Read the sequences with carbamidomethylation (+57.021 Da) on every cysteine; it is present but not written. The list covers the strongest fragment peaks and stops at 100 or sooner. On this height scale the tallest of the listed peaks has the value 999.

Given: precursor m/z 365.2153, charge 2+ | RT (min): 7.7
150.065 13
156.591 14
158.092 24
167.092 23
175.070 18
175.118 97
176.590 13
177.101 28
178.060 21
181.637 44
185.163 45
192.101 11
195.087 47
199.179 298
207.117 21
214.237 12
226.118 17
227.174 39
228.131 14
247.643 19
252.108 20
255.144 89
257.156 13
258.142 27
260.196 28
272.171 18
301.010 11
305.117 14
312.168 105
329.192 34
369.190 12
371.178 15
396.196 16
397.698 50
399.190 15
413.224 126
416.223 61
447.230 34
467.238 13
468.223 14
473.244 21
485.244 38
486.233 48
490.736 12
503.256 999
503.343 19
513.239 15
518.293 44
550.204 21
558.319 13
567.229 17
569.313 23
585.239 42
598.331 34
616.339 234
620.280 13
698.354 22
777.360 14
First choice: IISSGPR
P(correct): 0.99
Alternatives: nothing close
Chemical formula: C31H56N10O10; Calculated monoisotopic mass: 728.4181 Da; Precursor error: -2.8 ppm; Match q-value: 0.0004; Protein: Coatomer subunit alpha (COP1, P53622); Protein positions: 1112-1118; Observed mass: 728.416 Da; Order not shown by the fragments: none
Annotated peaks:
m/z 158.092: y1-17
m/z 175.070: internal SS
m/z 175.118: y1
m/z 199.179: a2
m/z 227.174: b2
m/z 255.144: y2-17
m/z 272.171: y2
m/z 312.168: y3-17
m/z 329.192: y3
m/z 416.223: y4
m/z 485.244: y5-18
m/z 486.233: y5-17
m/z 503.256: y5
m/z 598.331: y6-18
m/z 616.339: y6
Looks chimeric with: GHGFEGVTHR/3 at m/z 366.18, with b2 195.087, b3 252.108, y3 413.224, y5 569.313, b6 585.239, y6 698.354

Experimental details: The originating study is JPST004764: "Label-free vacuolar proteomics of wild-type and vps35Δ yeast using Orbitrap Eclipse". organism=Saccharomyces cerevisiae. Sample conditions: strain: BY4741; material: isolated vacuoles; genotype: vps35 deletion; time: stationary phase. The protein sample was treated with trypsin for digestion. Acquisition details: instrument Orbitrap Eclipse, fragmentation HCD.